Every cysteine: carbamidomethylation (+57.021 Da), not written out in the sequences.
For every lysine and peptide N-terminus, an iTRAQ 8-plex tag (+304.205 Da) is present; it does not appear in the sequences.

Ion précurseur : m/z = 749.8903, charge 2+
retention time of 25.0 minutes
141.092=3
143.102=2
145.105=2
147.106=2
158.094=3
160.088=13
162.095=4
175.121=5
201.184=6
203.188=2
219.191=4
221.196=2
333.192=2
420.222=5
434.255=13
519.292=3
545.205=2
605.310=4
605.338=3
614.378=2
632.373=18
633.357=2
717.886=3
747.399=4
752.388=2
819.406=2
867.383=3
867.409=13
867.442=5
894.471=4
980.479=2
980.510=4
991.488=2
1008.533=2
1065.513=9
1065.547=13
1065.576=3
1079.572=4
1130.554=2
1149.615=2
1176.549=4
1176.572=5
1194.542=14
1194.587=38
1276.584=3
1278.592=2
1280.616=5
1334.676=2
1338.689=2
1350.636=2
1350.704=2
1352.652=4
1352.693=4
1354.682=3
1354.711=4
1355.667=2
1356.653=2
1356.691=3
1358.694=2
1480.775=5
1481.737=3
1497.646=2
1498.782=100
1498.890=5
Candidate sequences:
- EGNFDIVSGTR (prob. 99%)
PTMs: only the fixed ones
Theoretical neutral mass: 1497.7730 Da
Precursor mass error: -4.7 ppm
Share of listed intensity explained: 50%
Backbone bonds with an ion: 8 of 10
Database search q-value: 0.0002
Observed mass: 1497.766 Da
Assigned peaks:
mz,ion
158.09,y1-NH3
175.12,y1
333.19,y3
420.22,y4
434.26,b1
519.29,y5
605.31,b3
632.37,y6
747.40,y7
752.39,b4
867.41,b5
894.47,y8
980.51,b6
991.49,y9-NH3
1065.55,y10
1079.57,b7
1498.78,p

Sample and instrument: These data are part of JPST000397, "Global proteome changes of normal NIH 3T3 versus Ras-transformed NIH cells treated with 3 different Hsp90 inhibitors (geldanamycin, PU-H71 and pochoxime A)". Biological source: Mus musculus. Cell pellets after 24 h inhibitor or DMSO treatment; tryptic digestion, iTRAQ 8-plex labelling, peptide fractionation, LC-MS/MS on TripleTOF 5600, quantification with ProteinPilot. Conditions of this sample: material: cultured fibroblast cells; time: 24 h treatment; medium: DMEM with 10% fetal bovine serum; mixed in run: normal NIH-3T3 and Ras-transformed NIH-3T3 cells treated with vehicle (DMSO), geldanamycin, PU-H71 or pochoxime A. Protease: trypsin. MS used: TripleTOF 5600.